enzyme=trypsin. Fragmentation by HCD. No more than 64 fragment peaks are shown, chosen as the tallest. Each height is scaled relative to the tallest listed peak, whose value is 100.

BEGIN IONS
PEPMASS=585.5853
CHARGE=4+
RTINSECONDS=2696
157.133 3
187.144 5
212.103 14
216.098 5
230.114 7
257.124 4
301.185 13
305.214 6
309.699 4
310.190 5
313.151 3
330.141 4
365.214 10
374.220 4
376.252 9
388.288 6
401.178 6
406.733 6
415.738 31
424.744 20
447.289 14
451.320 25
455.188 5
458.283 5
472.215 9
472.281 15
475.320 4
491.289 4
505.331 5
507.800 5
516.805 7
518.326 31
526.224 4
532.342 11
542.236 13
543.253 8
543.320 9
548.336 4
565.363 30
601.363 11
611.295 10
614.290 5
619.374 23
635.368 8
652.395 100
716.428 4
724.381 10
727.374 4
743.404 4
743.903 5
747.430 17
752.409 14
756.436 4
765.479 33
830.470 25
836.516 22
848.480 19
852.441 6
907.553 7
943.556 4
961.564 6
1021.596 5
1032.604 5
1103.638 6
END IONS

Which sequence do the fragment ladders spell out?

The neutral mass calculated from the precursor m/z 585.5853 and charge 4+ is 2338.312 Da.

y-ion ladder, read starting at the C-terminus, from H2O plus a proton (19.018):
y1 451.320: +432.302 = K(+304.21)
y2 565.363: +114.043 = N
y3 652.395: +87.032 = S
y4 765.479: +113.084 = L/I
y5 836.516: +71.037 = A
y6 907.553: +71.037 = A
y7 1021.596: +114.043 = N
Difference between MH+ and the last y ion: 1317.72 = a stretch that the mass alone does not identify

In the b series, reading runs from the N-terminus and begins at a proton (1.007):
b1 376.252: +375.245 = A with the terminal +304.21
b2 447.289: +71.037 = A
b3 518.326: +71.037 = A
b4 619.374: +101.048 = T
b5 747.430: +128.056 = Q
b6 848.480: +101.050 = T
b7 961.564: +113.084 = L/I
b8 1032.604: +71.040 = A
b9 1103.638: +71.034 = A

Across the two ladders, b 1103.638 to the complement of y 1021.596: 215.09 = a gap that may be N + T, or Q + S (this step gives no order)

Result: [TMTpro]-AAATQTLAA<gap 215.09>NAALSNK[TMTpro], incomplete where a mass is shown. L is written for L/I.

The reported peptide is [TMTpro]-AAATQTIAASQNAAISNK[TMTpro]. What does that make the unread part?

215.09: SQ, 215.091 by calculation
Peptide mass: 2338.310 Da (calculated).

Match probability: 99%
Interpreted peaks: 451.320 y1; 565.363 y2; 652.395 y3; 765.479 y4; 836.516 y5; 907.553 y6; 1021.596 y7; 376.252 b1; 447.289 b2; 518.326 b3; 619.374 b4; 747.430 b5; 848.480 b6; 961.564 b7; 1032.604 b8; 1103.638 b9; 548.336 y2-NH3; 635.368 y3-NH3; 601.363 b4-H2O; 830.470 b6-H2O; 943.556 b7-H2O; 212.103 internal TQ-H2O; 216.098 internal SQ; 230.114 internal TQ; 257.124 internal NAA; 330.141 internal SQN; 401.178 internal ASQN; 305.214 intact tag